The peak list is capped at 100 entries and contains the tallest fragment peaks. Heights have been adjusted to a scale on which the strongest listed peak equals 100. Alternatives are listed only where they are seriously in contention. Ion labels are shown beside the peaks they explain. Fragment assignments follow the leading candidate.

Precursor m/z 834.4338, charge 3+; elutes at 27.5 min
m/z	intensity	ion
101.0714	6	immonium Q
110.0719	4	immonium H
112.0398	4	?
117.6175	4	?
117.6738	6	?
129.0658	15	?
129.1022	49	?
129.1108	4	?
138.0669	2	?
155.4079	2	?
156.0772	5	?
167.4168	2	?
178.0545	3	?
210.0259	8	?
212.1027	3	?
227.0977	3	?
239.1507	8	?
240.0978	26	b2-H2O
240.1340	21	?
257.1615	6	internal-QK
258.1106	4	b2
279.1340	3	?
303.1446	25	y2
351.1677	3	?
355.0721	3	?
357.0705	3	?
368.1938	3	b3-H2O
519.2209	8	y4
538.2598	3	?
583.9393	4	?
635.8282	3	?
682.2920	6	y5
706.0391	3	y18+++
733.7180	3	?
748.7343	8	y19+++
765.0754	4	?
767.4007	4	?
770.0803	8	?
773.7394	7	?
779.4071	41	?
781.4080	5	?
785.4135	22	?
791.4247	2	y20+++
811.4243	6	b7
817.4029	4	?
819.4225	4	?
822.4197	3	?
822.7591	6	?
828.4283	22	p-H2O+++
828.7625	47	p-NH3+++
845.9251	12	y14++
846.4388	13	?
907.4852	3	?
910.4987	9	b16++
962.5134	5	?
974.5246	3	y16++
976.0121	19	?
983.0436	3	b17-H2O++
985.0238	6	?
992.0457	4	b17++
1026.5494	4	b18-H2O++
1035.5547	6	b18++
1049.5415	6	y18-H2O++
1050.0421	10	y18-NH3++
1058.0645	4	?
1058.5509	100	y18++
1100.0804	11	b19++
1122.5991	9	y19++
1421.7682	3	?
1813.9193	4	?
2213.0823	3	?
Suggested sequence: [+42.0106]-SQKPAKEGPRLSKNQKYSEHF (confidence 0.90)
Modifications: acetylation on the N-terminus
Chemical formula: C110H173N33O34
Matched intensity: 52%
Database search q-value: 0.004
Protein match: Myelin-associated oligodendrocyte basic protein (MOBP, Q13875)
Precursor neutral mass: 2500.280 Da
Order not shown by the fragments: P4-A5, K6-E7, G8-K16, H20-F21

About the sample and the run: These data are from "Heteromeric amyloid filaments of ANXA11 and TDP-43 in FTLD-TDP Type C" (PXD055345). Sample source (organism): Homo sapiens. Recorded for this sample: material: prefrontal cortex, sarkosyl-insoluble filament extract; clinical group: FTLD-TDP type C; extract: sarkosyl-insoluble, chymotrypsin digest; fraction: 2. Proteins were proteolysed with chymotrypsin. MS/MS on Q Exactive Plus, fragmentation by HCD.